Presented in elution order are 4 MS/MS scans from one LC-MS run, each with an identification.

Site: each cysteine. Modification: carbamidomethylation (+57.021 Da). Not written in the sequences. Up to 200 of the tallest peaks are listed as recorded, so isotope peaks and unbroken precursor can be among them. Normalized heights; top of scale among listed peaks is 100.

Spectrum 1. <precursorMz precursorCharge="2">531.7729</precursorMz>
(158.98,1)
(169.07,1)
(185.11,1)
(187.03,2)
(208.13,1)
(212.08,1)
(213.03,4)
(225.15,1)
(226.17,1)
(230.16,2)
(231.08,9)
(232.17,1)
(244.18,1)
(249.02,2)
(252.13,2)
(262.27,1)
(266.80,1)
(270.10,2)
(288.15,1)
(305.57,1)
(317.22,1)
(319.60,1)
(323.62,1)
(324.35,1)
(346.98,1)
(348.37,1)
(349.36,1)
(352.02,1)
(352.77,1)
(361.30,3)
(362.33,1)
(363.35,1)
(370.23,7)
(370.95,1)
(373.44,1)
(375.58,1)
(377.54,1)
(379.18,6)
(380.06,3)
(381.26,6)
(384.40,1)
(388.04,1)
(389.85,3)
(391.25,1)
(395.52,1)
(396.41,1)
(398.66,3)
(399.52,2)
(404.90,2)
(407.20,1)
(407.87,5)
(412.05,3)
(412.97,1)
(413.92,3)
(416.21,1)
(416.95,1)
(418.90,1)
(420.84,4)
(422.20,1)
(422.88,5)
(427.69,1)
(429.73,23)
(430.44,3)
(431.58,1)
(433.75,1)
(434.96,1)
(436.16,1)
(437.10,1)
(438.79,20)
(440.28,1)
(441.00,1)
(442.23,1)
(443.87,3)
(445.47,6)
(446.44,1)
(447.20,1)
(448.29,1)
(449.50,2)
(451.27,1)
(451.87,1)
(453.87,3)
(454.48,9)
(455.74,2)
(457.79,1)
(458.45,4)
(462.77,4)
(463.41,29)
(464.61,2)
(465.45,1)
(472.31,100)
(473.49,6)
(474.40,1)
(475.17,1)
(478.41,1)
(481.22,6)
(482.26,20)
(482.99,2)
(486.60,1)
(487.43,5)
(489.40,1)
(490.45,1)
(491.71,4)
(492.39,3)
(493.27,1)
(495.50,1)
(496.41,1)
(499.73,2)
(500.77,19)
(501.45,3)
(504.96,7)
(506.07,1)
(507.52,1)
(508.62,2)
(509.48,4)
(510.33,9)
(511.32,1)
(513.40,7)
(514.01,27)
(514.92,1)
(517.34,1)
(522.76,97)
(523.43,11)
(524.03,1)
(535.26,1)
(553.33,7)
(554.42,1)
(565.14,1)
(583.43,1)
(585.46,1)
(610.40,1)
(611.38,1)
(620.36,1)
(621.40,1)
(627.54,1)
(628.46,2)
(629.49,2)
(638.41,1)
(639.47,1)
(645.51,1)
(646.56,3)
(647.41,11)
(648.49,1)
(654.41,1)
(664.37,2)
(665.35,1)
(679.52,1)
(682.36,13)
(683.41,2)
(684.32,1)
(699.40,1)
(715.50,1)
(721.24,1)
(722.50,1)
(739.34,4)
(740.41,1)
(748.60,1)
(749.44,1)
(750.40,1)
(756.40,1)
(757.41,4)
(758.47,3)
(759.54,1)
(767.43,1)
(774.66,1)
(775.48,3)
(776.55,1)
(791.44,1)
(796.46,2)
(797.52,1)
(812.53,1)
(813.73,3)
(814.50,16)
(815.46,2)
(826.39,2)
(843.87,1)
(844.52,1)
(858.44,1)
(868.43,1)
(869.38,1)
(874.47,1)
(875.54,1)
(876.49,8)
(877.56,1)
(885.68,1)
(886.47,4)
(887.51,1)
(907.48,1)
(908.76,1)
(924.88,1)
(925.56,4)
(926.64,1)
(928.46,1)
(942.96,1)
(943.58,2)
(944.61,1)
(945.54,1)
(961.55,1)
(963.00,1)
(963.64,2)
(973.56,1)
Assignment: VSTQHEK(+4)ET
ID confidence: 99%
PTMs: a SILAC label on K7; Theoretical neutral mass: 1061.5291 Da; Explained intensity: 56%; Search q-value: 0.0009; Protein: Plasma membrane ATPase 1 (PMA1, P05030)
Identified fragments: {"231.08": "y2-H2O+", "381.26": "y3+", "429.73": "y7-H2O++", "438.79": "y7++", "463.41": "b8-H2O++", "472.31": "b8++", "482.26": "y8++", "492.39": "y4-H2O+", "493.27": "y4-H2O+ iso1", "510.33": "y4+", "511.32": "y4+ iso1", "522.76": "prec-H2O++", "553.33": "b5+", "554.42": "b5+ iso1", "647.41": "y5+", "648.49": "y5+ iso1", "682.36": "b6+", "683.41": "b6+ iso1", "757.41": "y6-H2O+", "775.48": "y6+", "776.55": "y6+ iso1", "814.50": "b7+", "815.46": "b7+ iso1", "876.49": "y7+", "877.56": "y7+ iso1", "925.56": "b8-H2O+", "926.64": "b8-H2O+ iso1"}

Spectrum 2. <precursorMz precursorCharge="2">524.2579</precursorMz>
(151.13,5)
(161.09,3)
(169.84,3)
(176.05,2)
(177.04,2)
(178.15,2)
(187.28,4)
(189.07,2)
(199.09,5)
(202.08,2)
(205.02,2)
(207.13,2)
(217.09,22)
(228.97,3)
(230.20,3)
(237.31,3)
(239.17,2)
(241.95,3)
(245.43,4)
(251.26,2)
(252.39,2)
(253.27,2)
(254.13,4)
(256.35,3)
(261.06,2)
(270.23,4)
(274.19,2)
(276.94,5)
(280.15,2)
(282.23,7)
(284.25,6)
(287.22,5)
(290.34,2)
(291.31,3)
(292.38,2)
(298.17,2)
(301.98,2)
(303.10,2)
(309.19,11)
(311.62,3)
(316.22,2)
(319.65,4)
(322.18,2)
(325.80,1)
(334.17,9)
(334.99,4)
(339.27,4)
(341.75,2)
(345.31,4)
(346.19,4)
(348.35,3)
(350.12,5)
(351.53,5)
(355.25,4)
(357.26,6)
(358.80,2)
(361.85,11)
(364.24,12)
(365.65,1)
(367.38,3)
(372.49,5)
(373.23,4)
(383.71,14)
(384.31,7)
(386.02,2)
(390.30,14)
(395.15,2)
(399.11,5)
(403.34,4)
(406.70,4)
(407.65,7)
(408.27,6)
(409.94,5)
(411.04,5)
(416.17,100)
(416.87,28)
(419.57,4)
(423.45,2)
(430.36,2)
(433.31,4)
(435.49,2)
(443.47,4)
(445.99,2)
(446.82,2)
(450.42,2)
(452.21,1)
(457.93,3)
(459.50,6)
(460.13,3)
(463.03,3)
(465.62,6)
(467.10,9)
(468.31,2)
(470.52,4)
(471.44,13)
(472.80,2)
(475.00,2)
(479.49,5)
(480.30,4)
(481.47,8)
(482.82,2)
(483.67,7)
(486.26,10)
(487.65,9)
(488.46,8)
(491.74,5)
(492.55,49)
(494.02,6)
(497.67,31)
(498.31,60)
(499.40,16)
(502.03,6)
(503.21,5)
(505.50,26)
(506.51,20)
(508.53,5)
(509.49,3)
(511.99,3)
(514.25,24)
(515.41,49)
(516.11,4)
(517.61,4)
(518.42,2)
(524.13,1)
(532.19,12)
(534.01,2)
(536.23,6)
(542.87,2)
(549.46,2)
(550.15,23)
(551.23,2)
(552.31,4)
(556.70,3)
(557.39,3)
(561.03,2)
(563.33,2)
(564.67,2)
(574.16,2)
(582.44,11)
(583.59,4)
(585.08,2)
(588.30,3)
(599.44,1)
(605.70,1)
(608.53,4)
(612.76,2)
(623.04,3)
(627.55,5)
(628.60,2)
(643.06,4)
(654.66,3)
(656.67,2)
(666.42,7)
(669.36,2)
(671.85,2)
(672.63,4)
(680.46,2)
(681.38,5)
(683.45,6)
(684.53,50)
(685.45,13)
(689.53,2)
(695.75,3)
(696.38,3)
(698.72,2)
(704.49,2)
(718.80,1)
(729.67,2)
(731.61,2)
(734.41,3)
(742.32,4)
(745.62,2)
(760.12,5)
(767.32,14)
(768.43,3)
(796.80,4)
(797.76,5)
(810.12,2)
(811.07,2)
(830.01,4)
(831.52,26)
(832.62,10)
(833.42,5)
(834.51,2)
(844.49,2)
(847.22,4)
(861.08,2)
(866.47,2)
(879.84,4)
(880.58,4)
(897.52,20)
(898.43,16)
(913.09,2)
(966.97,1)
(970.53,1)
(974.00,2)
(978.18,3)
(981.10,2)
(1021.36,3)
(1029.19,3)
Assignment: SEM(ox)GEPIHK(+4)
ID confidence: 99%
PTMs: oxidation on M3 and a SILAC label on K9; Theoretical neutral mass: 1046.5005 Da; Explained intensity: 34%; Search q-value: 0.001; Protein: Fatty acid synthase subunit beta (FAS1, P07149)
Identified fragments: {"151.13": "y1+", "217.09": "b2+", "364.24": "b3+", "416.17": "y7++", "498.31": "y4+", "499.40": "y4+ iso1", "515.41": "prec-H2O++", "532.19": "b5-H2O+", "550.15": "b5+", "551.23": "b5+ iso1", "627.55": "y5+", "628.60": "y5+ iso1", "684.53": "y6+", "685.45": "y6+ iso1", "831.52": "y7+", "832.62": "y7+ iso1", "897.52": "b8+"}

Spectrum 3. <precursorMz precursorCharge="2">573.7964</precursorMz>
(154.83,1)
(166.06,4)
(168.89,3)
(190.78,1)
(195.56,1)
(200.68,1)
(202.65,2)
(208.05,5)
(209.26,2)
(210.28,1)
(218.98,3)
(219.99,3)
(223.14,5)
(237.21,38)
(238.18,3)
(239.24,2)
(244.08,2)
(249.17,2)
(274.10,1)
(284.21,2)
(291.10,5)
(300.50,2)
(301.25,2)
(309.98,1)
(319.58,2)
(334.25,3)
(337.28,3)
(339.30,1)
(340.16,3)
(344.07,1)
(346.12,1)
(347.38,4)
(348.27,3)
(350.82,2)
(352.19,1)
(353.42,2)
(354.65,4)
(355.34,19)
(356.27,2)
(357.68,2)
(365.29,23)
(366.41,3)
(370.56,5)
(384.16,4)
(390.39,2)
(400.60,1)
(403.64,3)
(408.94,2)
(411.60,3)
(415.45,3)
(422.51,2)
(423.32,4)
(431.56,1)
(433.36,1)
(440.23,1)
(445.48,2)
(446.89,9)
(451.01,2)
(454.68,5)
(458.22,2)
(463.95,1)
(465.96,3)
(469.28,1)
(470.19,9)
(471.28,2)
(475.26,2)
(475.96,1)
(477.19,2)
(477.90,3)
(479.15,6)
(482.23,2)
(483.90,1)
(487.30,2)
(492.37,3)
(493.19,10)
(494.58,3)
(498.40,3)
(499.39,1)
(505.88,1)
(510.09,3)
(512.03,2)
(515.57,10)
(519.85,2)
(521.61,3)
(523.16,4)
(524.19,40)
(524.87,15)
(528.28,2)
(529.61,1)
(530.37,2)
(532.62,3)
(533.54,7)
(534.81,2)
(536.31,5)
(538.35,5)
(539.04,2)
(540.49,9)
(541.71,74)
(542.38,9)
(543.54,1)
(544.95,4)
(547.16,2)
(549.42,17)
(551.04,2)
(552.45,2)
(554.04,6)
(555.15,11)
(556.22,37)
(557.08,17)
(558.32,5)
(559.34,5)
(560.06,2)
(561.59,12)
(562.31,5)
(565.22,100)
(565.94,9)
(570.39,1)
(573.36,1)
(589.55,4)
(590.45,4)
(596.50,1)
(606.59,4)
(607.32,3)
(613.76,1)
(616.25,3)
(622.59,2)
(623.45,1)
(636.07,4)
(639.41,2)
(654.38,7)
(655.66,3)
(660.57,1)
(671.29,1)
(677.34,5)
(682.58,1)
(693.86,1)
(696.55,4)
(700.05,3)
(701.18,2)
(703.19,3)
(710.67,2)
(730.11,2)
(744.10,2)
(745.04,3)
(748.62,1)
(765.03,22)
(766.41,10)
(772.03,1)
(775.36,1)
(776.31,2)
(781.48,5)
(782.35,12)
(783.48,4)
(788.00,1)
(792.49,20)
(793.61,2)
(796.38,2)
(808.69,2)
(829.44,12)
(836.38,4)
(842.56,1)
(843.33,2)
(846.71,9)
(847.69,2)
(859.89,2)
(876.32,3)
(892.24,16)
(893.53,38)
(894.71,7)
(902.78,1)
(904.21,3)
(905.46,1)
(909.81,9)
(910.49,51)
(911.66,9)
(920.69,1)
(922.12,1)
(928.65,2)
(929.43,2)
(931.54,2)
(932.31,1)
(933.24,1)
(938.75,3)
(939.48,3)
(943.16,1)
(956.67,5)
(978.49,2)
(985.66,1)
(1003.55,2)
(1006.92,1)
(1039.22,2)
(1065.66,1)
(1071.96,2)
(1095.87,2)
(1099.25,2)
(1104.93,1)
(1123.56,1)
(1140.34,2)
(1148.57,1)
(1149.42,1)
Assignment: VHQQIADM(ox)GK(+4)
ID confidence: 99%
PTMs: oxidation on M8 and a SILAC label on K10; Theoretical neutral mass: 1145.5801 Da; Explained intensity: 47%; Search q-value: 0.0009; Protein: Sulfite reductase [NADPH] subunit beta (MET5, P47169)
Identified fragments: {"237.21": "b2+", "347.38": "b3-H2O+", "355.34": "y3+", "356.27": "y3+ iso1", "365.29": "b3+", "366.41": "b3+ iso1", "446.89": "y8-H2O++", "470.19": "y4+", "471.28": "y4+ iso1", "475.26": "b4-H2O+", "493.19": "b4+", "515.57": "y9-H2O++", "524.19": "y9++", "541.71": "y5+", "565.22": "prec-H2O++", "654.38": "y6+", "677.34": "b6+", "782.35": "y7+", "783.48": "y7+ iso1", "792.49": "b7+", "793.61": "b7+ iso1", "893.53": "y8-NH3+", "894.71": "y8-NH3+ iso1", "910.49": "y8+", "911.66": "y8+ iso1", "939.48": "b8+", "978.49": "b9-H2O+"}

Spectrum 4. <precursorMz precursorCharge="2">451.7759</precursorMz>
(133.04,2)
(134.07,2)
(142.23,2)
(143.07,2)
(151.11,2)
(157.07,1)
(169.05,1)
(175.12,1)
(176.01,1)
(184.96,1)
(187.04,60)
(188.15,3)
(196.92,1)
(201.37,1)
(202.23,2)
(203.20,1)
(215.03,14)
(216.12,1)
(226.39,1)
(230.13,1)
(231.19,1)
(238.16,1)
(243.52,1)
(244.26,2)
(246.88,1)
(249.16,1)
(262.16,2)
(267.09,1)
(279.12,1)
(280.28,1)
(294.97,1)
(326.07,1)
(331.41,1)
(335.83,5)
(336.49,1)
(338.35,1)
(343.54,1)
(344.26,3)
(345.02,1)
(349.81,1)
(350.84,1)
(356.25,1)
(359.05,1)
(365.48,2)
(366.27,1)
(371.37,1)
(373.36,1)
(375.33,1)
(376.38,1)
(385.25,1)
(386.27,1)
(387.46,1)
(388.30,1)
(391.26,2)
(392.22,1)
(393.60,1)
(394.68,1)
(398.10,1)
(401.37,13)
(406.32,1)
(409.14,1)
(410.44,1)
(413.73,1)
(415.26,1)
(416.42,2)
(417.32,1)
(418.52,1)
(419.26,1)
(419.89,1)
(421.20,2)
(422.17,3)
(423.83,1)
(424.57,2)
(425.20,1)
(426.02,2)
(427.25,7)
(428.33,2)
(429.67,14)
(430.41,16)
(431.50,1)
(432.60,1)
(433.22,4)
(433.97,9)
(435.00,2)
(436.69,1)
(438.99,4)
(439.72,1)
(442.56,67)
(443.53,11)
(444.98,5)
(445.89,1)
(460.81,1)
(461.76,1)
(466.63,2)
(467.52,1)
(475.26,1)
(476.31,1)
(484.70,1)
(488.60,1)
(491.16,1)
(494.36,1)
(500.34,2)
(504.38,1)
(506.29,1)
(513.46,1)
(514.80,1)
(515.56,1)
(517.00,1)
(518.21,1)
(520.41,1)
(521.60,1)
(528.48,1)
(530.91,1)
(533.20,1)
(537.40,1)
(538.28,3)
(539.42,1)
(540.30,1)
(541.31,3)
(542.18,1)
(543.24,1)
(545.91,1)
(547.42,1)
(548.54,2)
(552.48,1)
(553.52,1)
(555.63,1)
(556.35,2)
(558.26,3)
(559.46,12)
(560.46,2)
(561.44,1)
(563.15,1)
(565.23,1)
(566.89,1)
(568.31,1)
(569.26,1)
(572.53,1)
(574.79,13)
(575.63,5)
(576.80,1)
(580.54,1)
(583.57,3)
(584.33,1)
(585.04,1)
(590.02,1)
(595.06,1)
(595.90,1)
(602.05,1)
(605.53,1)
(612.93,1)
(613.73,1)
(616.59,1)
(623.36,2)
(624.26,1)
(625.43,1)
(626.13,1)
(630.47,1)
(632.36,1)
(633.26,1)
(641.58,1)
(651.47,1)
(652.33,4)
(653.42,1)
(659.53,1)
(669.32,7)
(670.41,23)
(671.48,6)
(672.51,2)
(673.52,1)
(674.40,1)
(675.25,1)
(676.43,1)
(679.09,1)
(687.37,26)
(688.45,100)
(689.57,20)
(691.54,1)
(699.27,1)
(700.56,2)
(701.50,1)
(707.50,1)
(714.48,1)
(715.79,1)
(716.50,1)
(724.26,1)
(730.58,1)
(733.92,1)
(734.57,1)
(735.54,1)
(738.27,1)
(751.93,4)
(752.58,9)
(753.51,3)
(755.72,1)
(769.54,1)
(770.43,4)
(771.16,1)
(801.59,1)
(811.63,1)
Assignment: TIEK(+4)FEK(+4)
ID confidence: 99%
PTMs: a SILAC label on K4 and a SILAC label on K7; Theoretical neutral mass: 901.5360 Da; Explained intensity: 54%; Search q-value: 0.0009; Protein: Elongation factor 1-alpha (TEF1, P02994)
Identified fragments: {"151.11": "y1+", "187.04": "a2+", "215.03": "b2+", "262.16": "y2-H2O+", "344.26": "b3+", "401.37": "y6++", "427.25": "y3+", "428.33": "y3+ iso1", "442.56": "prec-H2O++", "541.31": "y4-H2O+", "542.18": "y4-H2O+ iso1", "559.46": "y4+", "560.46": "y4+ iso1", "623.36": "b5+", "624.26": "b5+ iso1", "670.41": "y5-H2O+", "688.45": "y5+", "689.57": "y5+ iso1", "752.58": "b6+", "753.51": "b6+ iso1"}

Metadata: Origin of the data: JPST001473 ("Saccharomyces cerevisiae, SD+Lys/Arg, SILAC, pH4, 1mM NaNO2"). Organism of origin: Saccharomyces cerevisiae. Recorded for this sample: material: whole cells; medium: SD medium pH 4.0 with arginine and lysine; time: 1 h; extract: SDS-PAGE gel slice, trypsin digest; silac mix: light untreated control and heavy 1 mM NaNO2. The protease used was trypsin. MS2 spectra: CID, acquired on LTQ Orbitrap. The fragment scans are low resolution (about ±0.5 m/z).